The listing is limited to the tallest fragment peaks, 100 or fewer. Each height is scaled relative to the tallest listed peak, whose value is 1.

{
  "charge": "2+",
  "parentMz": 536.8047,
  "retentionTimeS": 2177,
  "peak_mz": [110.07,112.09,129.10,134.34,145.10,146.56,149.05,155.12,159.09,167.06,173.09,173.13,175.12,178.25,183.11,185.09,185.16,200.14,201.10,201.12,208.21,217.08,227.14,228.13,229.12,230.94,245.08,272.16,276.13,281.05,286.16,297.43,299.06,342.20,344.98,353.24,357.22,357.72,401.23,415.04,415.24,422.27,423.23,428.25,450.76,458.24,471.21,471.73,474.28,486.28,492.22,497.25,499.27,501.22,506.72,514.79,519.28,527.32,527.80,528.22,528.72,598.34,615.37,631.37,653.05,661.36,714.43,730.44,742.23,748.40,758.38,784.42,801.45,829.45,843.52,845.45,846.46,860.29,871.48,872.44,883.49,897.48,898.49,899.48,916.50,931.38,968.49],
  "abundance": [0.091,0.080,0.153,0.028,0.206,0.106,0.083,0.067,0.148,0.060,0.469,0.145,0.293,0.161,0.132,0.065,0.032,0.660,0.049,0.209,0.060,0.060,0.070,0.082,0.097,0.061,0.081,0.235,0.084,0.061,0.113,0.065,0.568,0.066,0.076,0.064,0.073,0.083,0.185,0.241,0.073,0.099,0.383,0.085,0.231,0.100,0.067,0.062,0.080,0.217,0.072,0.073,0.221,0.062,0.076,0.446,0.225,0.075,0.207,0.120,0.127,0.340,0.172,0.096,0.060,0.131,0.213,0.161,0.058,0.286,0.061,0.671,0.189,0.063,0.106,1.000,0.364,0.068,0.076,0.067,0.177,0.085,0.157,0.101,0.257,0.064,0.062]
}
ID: TAVWVARNR (confidence 98%)
Mods: none
Formula: C47H77N17O12
Calculated monoisotopic mass: 1071.5938 Da
Precursor mass error: +1.0 ppm
Explained intensity: 31%
Protein's organism: Homo sapiens
Neutral mass: 1071.595 Da
Fragment annotation: 112.09 [R-17 immonium], 145.10 [a2], 159.09 [W immonium], 173.09 [b2], 175.12 [y1], 272.16 [b3], 401.23 [y6^2], 450.76 [y7^2], 458.24 [b4], 486.28 [y8^2], 499.27 [y4-17], 527.80 [prec-18^2], 598.34 [y5-17], 615.37 [y5], 784.42 [y6-17], 801.45 [y6], 883.49 [y7-17], 898.49 [b8]

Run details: organism=Homo sapiens. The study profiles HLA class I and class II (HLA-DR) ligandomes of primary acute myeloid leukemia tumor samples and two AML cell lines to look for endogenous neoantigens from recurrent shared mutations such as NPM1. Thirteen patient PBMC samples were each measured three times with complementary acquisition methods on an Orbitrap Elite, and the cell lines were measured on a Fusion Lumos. Undigested sample; no protease applied. For these spectra the fragmentation method was HCD.